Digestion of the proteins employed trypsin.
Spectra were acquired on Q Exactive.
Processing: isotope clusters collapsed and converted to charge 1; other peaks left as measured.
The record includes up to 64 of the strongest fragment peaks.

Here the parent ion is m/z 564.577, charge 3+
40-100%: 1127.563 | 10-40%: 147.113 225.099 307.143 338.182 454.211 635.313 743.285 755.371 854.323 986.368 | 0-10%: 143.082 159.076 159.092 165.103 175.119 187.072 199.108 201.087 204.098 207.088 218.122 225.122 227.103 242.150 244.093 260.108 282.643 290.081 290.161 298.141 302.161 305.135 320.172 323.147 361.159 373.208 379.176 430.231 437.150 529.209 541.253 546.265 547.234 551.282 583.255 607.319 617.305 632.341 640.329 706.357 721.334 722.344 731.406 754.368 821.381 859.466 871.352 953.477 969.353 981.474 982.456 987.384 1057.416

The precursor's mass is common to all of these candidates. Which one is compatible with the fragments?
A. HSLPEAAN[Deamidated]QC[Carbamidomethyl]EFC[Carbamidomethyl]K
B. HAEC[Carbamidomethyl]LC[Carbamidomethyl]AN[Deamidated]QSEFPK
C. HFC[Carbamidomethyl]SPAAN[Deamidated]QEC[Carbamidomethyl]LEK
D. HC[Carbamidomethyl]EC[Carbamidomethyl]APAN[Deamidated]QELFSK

A fits best. Matching b and y ions: 16 for A, 2 for B, 1 for C and 1 for D.

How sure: very strong
Fragment assignments: 143.082 AA internal; 147.113 y1; 159.076 AN[Deamidated]-CO internal; 187.072 AN[Deamidated] internal; 199.108 PE-CO internal; 201.087 EA internal; 207.088 b2-H2O; 218.122 b4++; 225.099 b2; 227.103 PE internal; 244.093 N[Deamidated]Q internal; 282.643 b5++; 290.081 C[Carbamidomethyl]E internal; 298.141 PEA internal; 307.143 y2; 320.172 b3-H2O; 338.182 b3; 437.150 C[Carbamidomethyl]EF internal; 454.211 y3; 529.209 y8++; 546.265 b5-H2O; 583.255 y4; 607.319 a6; 617.305 b6-H2O; 635.313 b6; 706.357 b7; 743.285 y5; 821.381 b8; 854.323 y6-NH3; 871.352 y6; 969.353 y7-NH3; 986.368 y7; 1057.416 y8